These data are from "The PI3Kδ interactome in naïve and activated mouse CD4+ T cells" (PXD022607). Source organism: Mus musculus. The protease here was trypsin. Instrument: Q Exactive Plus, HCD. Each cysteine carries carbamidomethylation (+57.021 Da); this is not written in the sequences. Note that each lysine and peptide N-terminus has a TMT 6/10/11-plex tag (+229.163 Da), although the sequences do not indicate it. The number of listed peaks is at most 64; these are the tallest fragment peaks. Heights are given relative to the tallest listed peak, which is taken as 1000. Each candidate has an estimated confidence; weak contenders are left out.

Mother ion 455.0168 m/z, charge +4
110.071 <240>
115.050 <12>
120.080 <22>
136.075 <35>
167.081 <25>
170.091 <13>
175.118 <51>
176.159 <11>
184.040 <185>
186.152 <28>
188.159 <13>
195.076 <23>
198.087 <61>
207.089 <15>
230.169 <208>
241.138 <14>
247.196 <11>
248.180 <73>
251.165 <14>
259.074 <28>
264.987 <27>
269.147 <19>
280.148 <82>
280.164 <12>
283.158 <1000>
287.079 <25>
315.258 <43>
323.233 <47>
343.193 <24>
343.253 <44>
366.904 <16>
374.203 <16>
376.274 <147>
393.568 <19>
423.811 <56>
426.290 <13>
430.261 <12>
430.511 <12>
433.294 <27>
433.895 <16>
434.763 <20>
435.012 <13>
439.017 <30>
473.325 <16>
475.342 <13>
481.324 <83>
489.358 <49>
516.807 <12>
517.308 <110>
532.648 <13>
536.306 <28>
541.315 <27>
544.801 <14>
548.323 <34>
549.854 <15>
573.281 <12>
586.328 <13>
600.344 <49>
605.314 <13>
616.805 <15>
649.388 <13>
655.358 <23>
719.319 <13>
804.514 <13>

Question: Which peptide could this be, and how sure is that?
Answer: TKVMDVHDGK (very high, 98%)

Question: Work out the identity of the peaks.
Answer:
- imm(H), 110.071
- intact tag, 230.169
- y4++, 343.193
- y1, 376.274
- y2, 433.294
- b5++, 517.308
- y3, 548.323

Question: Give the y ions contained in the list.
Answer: y1, y2, y3 and y4.

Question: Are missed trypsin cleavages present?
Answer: 1 found, after K2.

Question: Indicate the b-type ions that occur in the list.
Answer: b5.